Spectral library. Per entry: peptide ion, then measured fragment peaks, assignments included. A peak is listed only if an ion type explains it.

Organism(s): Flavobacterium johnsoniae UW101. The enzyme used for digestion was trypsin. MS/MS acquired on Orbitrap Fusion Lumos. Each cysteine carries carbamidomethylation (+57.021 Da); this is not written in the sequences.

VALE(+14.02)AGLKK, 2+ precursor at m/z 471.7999
129.101 58 y_1-H2O
130.085 7 y_1-NH3
143.117 64 a_2
147.112 14 y_1
157.133 11 int. AL-CO
171.112 66 b_2
185.128 5 int. AL
229.154 19 int. LE(+14.02)-CO
242.149 3 int. AGL
242.185 8 int. LK
254.112 3 int. E(+14.02)AG-H2O
257.148 13 int. LE(+14.02)
257.196 6 y_2-H2O
272.123 7 int. E(+14.02)AG
275.206 25 y_2
284.196 13 b_3
299.207 3 int. GLK
321.202 4 y_6-H2O^2
328.185 9 int. ALE(+14.02)
330.207 2 y_6^2
370.243 4 int. AGLK
385.206 16 int. LE(+14.02)AG
386.748 19 y_7^2
388.290 7 y_3
399.222 2 int. ALE(+14.02)A
422.267 14 y_8^2
445.311 23 y_4
498.290 8 b_5
516.348 65 y_5
641.394 10 y_6-H2O
659.405 75 y_6
754.477 4 y_7-H2O
772.488 100 y_7
843.524 67 y_8
ID confidence: highly likely, 90%